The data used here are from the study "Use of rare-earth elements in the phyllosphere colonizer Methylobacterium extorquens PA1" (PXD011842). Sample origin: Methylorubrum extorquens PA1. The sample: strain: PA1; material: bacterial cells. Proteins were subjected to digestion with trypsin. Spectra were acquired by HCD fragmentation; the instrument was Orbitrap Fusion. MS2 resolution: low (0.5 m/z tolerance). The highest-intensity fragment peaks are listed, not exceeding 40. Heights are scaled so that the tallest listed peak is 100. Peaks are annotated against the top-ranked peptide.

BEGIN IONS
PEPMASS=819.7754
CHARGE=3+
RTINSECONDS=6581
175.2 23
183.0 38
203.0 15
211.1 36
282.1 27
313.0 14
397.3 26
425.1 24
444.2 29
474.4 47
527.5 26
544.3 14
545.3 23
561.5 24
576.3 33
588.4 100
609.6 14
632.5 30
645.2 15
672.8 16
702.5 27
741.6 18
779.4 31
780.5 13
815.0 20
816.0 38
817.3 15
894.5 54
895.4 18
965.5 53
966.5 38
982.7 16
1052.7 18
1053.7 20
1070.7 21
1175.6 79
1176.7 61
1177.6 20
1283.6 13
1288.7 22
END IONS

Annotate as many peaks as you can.
175.2 is y1, 474.4 is y4, 561.5 is y5, 632.5 is y6, 779.4 is y7, 894.5 is y8, 965.5 is y9, 1175.6 is y11, 588.4 is y11++, 1288.7 is y12, 645.2 is y12++, 203.0 is b2, 444.2 is b5, 545.3 is b6, 741.6 is b8, 1070.7 is b11, 544.3 is y5-NH3, 1052.7 is b11-H2O, 576.3 is b12-H2O++, 780.5 is y7 iso1, 895.4 is y8 iso1, 966.5 is y9 iso1, 1176.7 is y11 iso1

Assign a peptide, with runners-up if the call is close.
#1 MAAGLTPVIDTVLPLADFASGLER | near certain, 99%

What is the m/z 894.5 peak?
You are looking at y8 at m/z 894.5, which corresponds to the last 8 residues (DFASGLER), charge 1+.